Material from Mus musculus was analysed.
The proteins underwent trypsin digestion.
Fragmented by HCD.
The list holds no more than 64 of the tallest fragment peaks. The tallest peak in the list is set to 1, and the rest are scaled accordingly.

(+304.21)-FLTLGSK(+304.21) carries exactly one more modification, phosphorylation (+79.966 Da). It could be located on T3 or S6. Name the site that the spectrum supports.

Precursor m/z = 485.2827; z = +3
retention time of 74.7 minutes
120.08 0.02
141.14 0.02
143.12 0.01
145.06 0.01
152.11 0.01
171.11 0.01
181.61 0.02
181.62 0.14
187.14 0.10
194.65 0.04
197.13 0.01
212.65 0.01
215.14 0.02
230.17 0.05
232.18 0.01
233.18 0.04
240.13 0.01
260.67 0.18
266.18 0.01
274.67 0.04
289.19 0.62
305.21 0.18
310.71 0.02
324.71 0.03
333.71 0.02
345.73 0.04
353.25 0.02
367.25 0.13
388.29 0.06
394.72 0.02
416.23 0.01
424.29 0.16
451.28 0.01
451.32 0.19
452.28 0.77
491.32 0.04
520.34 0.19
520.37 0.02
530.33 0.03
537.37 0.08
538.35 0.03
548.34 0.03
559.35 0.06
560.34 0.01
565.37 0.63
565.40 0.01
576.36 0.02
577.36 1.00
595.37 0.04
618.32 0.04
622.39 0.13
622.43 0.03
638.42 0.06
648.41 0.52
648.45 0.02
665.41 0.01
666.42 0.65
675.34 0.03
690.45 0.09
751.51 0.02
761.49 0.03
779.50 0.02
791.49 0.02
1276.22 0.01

Evidence: y2 at 618.32, b3 at 666.42 and y3 at 675.34. Fits S6. Does not fit T3. (+304.21)-FLTLGS(+79.97)K(+304.21), modified at S6.

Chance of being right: 0.99
Interpreted peaks:
- Imm-F, 120.08
- int(LG-CO), 143.12
- int(LG), 171.11
- int(LT-CO), 187.14
- int(LT-H2O), 197.13
- int(LT), 215.14
- y2-H3PO4²⁺, 260.67
- y3-H3PO4²⁺, 289.19
- intact tag, 305.21
- y4-H3PO4²⁺, 345.73
- y4²⁺, 394.72
- a1, 424.29
- y1, 451.32
- b1, 452.28
- y2-H3PO4, 520.34
- a2, 537.37
- b2, 565.37
- y3-H3PO4, 577.36
- y2, 618.32
- a3, 638.42
- b3-H2O, 648.41
- b3, 666.42
- y3, 675.34
- y4-H3PO4, 690.45
- a4, 751.51
- b4-H2O, 761.49
- b4, 779.50
- y5-H3PO4, 791.49